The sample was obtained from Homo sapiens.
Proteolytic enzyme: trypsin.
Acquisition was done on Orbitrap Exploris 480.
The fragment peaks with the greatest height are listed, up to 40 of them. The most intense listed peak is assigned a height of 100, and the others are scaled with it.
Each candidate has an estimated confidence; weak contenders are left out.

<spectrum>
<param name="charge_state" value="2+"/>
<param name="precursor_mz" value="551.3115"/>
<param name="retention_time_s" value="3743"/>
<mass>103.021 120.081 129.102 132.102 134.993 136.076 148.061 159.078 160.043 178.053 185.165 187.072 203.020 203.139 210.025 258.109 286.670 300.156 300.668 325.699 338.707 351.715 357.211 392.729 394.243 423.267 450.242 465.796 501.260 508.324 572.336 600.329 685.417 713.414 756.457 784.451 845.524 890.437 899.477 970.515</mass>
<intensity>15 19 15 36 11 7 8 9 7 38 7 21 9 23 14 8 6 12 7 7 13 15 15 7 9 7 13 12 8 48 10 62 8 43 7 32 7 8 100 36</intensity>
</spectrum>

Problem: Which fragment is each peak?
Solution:
132.102 y1 +L
203.139 y2 +A
501.260 b4
600.329 b5 +V
300.668 b5(2+)
713.414 b6 +L
357.211 b6(2+)
784.451 b7 +A
392.729 b7(2+)
899.477 b8 +D
450.242 b8(2+)
970.515 b9 +A
300.156 y3-H2O
572.336 a5
685.417 a6
756.457 a7
159.078 int. AD-CO
187.072 int. AD
258.109 int. ADA

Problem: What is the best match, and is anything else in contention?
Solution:
* VRMNVLADAL (confidence 0.99)

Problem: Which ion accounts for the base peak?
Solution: m/z 899.477: b8, the first 8 residues (VRMNVLAD), charge 1+.

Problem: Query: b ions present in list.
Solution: b4, b5, b6, b7, b8 and b9.

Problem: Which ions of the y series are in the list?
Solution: y1 and y2.